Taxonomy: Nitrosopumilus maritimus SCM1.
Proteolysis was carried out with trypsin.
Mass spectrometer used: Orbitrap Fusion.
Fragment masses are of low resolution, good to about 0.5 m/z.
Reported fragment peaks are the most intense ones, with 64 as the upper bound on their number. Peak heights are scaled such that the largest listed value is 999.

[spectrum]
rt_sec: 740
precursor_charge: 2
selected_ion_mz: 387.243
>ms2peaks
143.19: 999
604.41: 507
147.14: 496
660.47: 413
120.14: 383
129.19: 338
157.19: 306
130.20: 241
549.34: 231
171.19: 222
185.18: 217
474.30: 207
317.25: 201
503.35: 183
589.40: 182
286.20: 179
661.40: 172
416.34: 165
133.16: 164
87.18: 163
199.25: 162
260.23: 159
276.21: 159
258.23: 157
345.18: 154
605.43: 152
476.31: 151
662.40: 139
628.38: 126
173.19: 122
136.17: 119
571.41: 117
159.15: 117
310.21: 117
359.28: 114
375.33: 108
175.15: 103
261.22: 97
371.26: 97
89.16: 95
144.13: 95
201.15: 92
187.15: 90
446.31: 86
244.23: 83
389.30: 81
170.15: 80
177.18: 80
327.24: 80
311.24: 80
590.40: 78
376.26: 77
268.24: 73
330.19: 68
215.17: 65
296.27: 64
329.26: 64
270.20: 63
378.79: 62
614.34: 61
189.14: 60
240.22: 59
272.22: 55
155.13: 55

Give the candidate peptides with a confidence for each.
IALTVEK
Confidence: secure

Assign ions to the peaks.
y1-H2O: 129.19
y1: 147.14
a2: 157.19
b2: 185.18
y2-H2O: 258.23
a3: 270.20
y2: 276.21
y3: 375.33
y4: 476.31
y5-H2O: 571.41
y5: 589.40
y5 M+1: 590.40
y6: 660.47
y6 M+1: 661.40

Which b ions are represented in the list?
b2.

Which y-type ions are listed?
y1, y2, y3, y4, y5 and y6.

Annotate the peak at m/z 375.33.
mz=375.33; ion=y3; description=the last 3 residues (VEK), charge 1+